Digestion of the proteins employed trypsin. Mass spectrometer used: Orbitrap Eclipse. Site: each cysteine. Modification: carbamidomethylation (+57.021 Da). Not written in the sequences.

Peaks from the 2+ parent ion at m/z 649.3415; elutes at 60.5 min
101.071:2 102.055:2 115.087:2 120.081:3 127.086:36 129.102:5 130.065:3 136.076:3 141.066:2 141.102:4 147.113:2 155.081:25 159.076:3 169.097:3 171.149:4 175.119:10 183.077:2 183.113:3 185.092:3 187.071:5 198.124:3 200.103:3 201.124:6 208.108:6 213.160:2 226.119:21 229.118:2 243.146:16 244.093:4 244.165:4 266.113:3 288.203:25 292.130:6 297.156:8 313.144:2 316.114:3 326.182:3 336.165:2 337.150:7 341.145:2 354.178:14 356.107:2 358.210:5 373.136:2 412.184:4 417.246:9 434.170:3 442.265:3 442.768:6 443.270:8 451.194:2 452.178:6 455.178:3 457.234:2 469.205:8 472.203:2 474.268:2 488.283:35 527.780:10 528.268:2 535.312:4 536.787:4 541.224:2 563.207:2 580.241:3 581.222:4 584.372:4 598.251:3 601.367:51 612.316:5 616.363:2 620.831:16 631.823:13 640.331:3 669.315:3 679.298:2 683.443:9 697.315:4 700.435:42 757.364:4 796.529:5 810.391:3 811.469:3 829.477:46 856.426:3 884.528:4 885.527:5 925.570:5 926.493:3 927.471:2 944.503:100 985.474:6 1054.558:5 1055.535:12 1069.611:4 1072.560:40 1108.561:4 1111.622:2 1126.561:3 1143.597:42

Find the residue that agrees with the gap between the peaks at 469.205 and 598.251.
The two peaks differ by 129.046; this matches glutamate (E), residue mass 129.043.

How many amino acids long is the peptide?
Residues: 12.

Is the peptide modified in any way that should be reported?
The answer is no.

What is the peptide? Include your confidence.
{"GPAQDEVIAELR": "confident, 99%"}

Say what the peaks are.
101.071 immonium Q, 102.055 immonium E, 127.086 a2, 141.102 internal PA-CO, 155.081 b2, 169.097 internal PA, 175.119 y1, 198.124 a3, 200.103 internal AQ, 201.124 internal EV-CO, 208.108 b3-H2O, 213.160 internal VI, 226.119 b3, 229.118 internal EV, 288.203 y2, 297.156 internal PAQ, 326.182 a4, 336.165 b4-H2O, 337.150 b4-NH3, 354.178 b4, 412.184 internal PAQD, 417.246 y3, 451.194 b5-H2O, 452.178 b5-NH3, 469.205 b5, 472.203 internal QDEV, 488.283 y4, 527.780 y9-H2O 2+, 528.268 y9-NH3 2+, 536.787 y9 2+, 541.224 internal PAQDE, 580.241 b6-H2O, 581.222 b6-NH3, 598.251 b6, 601.367 y5, 612.316 y11-NH3 2+, 620.831 y11 2+, 640.331 p-H2O 2+, 697.315 b7, 700.435 y6, 811.469 y7-H2O, 829.477 y7, 926.493 y8-H2O, 927.471 y8-NH3, 944.503 y8, 1054.558 y9-H2O, 1055.535 y9-NH3, 1072.560 y9, 1143.597 y10
Looks chimeric with: GEGEEIVLINPK, charge 2, m/z 649.35; its peaks: 147.113 y1, 187.071 b2, 244.093 b3, 244.165 y2, 358.210 y3, 373.136 b4, 683.443 y6, 796.529 y7, 925.570 y8